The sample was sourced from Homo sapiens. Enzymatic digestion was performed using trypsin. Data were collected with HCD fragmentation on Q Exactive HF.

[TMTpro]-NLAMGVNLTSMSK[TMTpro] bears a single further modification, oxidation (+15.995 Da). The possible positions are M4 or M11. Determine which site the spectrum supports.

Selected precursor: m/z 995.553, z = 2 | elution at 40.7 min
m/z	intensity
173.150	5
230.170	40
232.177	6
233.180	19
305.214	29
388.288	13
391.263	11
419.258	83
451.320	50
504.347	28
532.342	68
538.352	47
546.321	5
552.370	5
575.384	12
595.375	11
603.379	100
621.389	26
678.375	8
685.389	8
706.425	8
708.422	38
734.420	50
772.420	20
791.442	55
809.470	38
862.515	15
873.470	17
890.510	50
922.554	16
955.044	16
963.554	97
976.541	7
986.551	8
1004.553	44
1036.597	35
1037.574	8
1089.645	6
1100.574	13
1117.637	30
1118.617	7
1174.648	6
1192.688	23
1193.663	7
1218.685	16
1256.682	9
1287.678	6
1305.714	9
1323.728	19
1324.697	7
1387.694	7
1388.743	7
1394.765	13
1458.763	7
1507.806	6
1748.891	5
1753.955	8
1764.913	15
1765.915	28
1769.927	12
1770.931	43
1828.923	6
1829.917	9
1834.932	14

b(4) at 734.420, b(5) at 791.442 and b(6) at 890.510 will fit M11 but will not fit M4. M11 bears the modification, and the peptide is [TMTpro]-NLAMGVNLTSM[Oxidation]SK[TMTpro].

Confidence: firm
Peaks accounted for: 603.379 b(3), 963.554 parent-CH4SO²⁺, 419.258 b(1), 532.342 b(2), 791.442 b(5), 734.420 b(4), 451.320 y(1), 890.510 b(6), 538.352 y(2), 1004.553 b(7), 708.422 y(4)-CH4SO, 809.470 y(5)-CH4SO, 1036.597 y(7)-CH4SO, 1117.637 b(8), 305.214 intact tag, 504.347 a(2), 621.389 y(3)-CH4SO, 1192.688 y(9)-CH4SO, 772.420 y(4), 1323.728 y(10)-CH4SO, 873.470 y(5), 1218.685 b(9), 922.554 y(6)-CH4SO, 862.515 a(6), 1394.765 y(11)-CH4SO, 575.384 a(3), 391.263 a(1), 1305.714 b(10), 1256.682 y(9), 706.425 a(4), 986.551 y(6), 685.389 y(3), 1458.763 y(11), 1089.645 a(8)